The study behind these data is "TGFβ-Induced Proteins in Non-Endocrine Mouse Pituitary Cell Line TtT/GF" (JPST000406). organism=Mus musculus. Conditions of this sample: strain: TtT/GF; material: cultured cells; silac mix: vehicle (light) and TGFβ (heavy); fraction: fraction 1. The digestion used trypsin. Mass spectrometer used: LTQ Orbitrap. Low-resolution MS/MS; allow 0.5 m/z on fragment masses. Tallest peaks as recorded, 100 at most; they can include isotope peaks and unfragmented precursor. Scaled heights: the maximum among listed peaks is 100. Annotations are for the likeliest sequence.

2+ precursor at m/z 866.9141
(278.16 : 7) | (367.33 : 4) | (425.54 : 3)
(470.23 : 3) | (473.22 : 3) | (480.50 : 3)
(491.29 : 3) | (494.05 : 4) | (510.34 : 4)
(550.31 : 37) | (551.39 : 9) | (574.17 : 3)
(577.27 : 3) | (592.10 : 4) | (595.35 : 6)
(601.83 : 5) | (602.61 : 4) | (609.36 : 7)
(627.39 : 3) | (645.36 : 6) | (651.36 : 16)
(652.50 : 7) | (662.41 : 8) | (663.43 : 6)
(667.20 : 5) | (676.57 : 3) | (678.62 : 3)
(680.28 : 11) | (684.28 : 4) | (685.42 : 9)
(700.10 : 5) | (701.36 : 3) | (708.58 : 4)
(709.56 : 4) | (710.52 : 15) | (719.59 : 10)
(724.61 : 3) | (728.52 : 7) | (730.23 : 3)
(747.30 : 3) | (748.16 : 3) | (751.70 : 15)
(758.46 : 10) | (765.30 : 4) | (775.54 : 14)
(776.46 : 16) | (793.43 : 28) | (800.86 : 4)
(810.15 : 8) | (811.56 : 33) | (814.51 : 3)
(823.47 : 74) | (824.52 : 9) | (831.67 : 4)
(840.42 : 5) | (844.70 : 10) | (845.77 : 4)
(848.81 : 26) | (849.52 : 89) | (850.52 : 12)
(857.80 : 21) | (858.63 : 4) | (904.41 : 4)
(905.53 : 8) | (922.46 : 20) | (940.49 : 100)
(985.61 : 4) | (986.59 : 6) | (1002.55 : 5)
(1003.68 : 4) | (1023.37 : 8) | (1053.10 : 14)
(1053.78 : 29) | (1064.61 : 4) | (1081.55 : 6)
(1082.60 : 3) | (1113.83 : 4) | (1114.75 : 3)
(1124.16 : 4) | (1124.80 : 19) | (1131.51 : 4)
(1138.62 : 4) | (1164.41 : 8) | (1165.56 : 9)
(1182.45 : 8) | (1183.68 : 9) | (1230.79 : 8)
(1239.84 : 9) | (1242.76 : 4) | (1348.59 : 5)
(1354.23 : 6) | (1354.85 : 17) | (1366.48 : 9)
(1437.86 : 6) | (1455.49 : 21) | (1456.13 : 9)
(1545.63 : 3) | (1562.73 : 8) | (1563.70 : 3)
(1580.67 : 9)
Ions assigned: 278.16 [b2]; 367.33 [y3]; 480.50 [y4]; 595.35 [y5]; 609.36 [b5]; 662.41 [b6-18]; 680.28 [b6]; 710.52 [y6]; 719.59 [y13-18(2+)]; 775.54 [b7-18]; 776.46 [b7-17]; 793.43 [b7]; 810.15 [y14(2+)]; 811.56 [y7]; 857.80 [p-18(2+)]; 904.41 [b8-18]; 905.53 [b8-17]; 922.46 [b8]; 940.49 [y8]; 1053.78 [y9]; 1124.80 [y10]; 1138.62 [b10]; 1239.84 [y11]; 1348.59 [b12-18]; 1354.85 [y12]; 1366.48 [b12]; 1437.86 [y13-18]; 1562.73 [b14-18]; 1580.67 [b14]
Call: NYTDDAIETDDLTIK[Label:13C(6)] (high, 99%)
Chemical formula: C67[13C]6H115N17O31 | Calculated monoisotopic mass: 1731.8146 Da | Explained intensity: 42% | Bond coverage: 13 of 14 | From protein: Proteasome subunit alpha type-7 (Psma7, Q9Z2U0) | Location: 175-189 | Neutral mass: 1731.814 Da